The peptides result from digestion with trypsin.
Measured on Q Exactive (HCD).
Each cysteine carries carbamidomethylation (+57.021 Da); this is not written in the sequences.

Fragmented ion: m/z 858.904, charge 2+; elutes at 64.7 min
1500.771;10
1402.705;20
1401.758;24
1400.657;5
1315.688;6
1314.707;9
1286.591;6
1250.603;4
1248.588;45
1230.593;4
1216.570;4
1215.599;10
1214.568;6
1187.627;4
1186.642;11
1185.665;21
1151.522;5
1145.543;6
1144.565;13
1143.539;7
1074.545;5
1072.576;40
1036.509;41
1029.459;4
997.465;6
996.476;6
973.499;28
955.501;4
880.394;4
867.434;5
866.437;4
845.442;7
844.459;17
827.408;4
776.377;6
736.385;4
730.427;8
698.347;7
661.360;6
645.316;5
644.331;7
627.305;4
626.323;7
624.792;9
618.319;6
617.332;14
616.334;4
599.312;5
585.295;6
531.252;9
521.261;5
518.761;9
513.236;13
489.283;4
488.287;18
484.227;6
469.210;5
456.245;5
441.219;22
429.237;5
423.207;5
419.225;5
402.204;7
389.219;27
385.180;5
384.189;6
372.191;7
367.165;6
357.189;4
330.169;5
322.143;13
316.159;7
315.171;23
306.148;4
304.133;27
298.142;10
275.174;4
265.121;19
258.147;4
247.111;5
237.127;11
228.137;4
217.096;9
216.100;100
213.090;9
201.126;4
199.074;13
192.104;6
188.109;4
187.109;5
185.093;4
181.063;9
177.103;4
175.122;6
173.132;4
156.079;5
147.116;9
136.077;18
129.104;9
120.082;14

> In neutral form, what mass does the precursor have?
M = (m/z − 1.00728) × 2 = 1715.793 Da.

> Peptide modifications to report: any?
No.

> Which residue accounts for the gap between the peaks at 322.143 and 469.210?
The difference is 147.067, which corresponds to phenylalanine (F), residue mass 147.068.

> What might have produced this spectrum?
YTGFPDPYDELNTGK (confidence 99%)

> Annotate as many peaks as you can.
1248.588	y11
1036.509	y9
304.133	b3-18
441.219	a4
265.121	b2
136.077	imm Y
120.082	imm F
322.143	b3
237.127	a2
624.792	y11^2
518.761	y9^2
129.104	y1-18
147.116	y1
644.331	y6-17
402.204	y4-17
776.377	y7
661.360	y6
1151.522	y10
187.109	y2-17
469.210	b4
419.225	y4
247.111	b2-18
306.148	int(TGF)
1230.593	y11-18

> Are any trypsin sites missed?
No, none.